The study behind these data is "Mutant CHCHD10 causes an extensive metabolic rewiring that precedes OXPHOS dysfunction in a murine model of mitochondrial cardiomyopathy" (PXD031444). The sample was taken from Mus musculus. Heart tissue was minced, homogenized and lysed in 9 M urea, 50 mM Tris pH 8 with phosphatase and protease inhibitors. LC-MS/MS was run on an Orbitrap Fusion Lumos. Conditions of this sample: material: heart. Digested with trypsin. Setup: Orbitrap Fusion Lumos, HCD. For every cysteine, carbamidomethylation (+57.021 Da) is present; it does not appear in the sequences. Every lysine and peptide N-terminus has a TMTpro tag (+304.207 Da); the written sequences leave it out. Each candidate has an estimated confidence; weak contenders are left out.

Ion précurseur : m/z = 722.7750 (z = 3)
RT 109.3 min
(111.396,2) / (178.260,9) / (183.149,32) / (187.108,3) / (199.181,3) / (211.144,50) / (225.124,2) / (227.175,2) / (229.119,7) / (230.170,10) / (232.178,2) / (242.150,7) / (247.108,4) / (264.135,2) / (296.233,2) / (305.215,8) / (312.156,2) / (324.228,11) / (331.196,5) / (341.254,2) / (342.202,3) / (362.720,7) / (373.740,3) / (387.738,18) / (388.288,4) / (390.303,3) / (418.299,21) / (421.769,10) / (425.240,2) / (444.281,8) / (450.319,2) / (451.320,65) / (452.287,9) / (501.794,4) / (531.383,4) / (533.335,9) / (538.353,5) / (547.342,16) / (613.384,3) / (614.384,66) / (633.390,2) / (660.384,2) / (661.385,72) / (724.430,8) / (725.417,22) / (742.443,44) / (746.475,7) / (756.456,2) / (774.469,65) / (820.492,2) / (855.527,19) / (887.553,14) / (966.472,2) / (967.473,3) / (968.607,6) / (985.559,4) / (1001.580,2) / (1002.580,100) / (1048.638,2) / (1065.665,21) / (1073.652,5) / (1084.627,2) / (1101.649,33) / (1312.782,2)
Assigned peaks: 451.32 y1, 614.38 y2, 742.44 y3, 855.53 y4, 968.61 y5, 1065.67 y6, 533.34 y6^2, 418.30 b1, 547.34 b2, 661.39 b3, 774.47 b4, 887.55 b5, 1002.58 b6, 1101.65 b7, 724.43 y3-18, 725.42 y3-17, 1048.64 y6-17, 756.46 b4-18, 985.56 b6-17, 1084.63 b7-17, 390.30 a1, 633.39 a3, 746.48 a4, 1073.65 a7, 183.15 PL-28 internal, 199.18 LI-28 internal, 211.14 PL internal, 227.18 LI internal, 229.12 ID internal, 242.15 IQ internal, 312.16 DVP internal, 324.23 PLI internal, 342.20 LID internal, 425.24 IDVP internal, 452.29 PLIQ internal, 305.22 cleaved tag
Suggested sequence: LENLIDVPLIQYK [99%]
Mods: only the fixed ones; Mass error: +3.5 ppm; Intensity explained: 86%; Species: Mus musculus; Measured neutral mass: 2165.303 Da